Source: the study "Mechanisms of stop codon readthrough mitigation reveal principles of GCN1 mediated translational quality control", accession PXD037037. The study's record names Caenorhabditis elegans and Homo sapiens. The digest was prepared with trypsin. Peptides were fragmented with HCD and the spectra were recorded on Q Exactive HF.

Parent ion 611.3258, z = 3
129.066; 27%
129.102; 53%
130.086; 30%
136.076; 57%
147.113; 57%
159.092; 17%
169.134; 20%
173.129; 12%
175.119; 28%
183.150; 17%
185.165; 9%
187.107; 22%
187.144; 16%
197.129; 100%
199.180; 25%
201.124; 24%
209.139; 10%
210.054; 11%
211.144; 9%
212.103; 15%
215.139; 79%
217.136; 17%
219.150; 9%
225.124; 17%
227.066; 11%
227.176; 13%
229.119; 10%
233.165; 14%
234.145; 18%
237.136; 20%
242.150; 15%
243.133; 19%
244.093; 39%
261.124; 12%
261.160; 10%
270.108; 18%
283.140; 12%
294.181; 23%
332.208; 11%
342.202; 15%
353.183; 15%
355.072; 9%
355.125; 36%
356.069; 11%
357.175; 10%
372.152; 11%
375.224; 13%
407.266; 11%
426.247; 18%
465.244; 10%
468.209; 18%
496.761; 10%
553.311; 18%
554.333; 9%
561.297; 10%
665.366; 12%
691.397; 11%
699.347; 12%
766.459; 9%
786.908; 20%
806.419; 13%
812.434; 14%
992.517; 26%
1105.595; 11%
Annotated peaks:
- 147.113: y1 +K
- 294.181: y2 +F
- 407.266: y3 +L
- 554.333: y4 +F
- 691.397: y5 +H
- 806.419: y6 +D
- 992.517: y7 +K[Carboxymethyl]
- 496.761: y7^2
- 1105.595: y8 +I
- 553.311: y8^2
- 243.133: b2 +EI
- 129.102: y1-H2O
- 130.086: y1-NH3
- 665.366: y10-NH3^2
- 786.908: y12-NH3^2
- 225.124: b2-H2O
- 353.183: b3-H2O
- 468.209: b4-H2O
- 215.139: a2
- 357.175: internal IQD
- 372.152: internal QDQ
Putative IDs:
1. EIQDQLIK[Carboxymethyl]DHFLFK	0.75
2. other	0.25
Observed mass: 1830.956 Da